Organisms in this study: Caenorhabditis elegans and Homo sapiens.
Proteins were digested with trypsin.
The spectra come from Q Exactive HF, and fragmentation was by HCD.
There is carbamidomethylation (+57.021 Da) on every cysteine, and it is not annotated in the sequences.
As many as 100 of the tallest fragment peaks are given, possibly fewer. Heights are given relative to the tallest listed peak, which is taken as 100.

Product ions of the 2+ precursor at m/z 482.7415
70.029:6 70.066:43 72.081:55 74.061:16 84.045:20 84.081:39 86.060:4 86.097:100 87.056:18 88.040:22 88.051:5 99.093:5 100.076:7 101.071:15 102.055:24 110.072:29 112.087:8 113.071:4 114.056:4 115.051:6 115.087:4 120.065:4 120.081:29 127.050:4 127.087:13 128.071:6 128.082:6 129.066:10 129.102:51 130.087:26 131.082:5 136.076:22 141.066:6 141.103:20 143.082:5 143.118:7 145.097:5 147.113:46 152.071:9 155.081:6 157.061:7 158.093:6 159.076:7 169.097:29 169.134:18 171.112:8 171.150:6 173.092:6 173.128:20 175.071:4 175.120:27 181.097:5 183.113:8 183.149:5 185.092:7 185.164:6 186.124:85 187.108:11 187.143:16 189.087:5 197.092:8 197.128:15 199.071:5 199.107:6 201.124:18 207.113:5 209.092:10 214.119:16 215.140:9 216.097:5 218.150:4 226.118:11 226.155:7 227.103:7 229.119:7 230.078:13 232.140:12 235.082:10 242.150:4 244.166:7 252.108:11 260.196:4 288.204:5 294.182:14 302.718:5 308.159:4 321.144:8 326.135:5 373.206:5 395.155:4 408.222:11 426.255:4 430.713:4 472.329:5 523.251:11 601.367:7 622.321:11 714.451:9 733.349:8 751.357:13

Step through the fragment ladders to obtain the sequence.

A neutral mass of 963.468 Da follows from the precursor at m/z 482.7415 with charge 2+.

y-ion ladder, read starting at the C-terminus, from H2O plus a proton (19.018):
y1 147.113: +128.095 = K
y2 294.182: +147.069 = F
y3 408.222: +114.040 = N
y4 523.251: +115.029 = D
y5 622.321: +99.070 = V
y6 751.357: +129.036 = E
The last y ion falls 213.12 short of MH+, which corresponds to a gap (could be G + R, or N + V, in either order)

Sequence with mass gaps: <213.12>EVDNFK.

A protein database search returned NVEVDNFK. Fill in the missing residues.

Gap 213.12 -> NV (213.111)
Peptide mass: 963.466 Da (calculated).

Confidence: near certain, 99%
Annotation:
imm V: 72.081
imm E-18: 84.045
imm K-17: 84.081
a1: 87.056
imm D: 88.040
imm E: 102.055
imm F: 120.081
y1-18: 129.102
y1-17: 130.087
y1: 147.113
a2: 186.124
b2-17: 197.092
b2: 214.119
y2: 294.182
b3-17: 326.135
y3: 408.222
y4: 523.251
y5: 622.321
y6-18: 733.349
y6: 751.357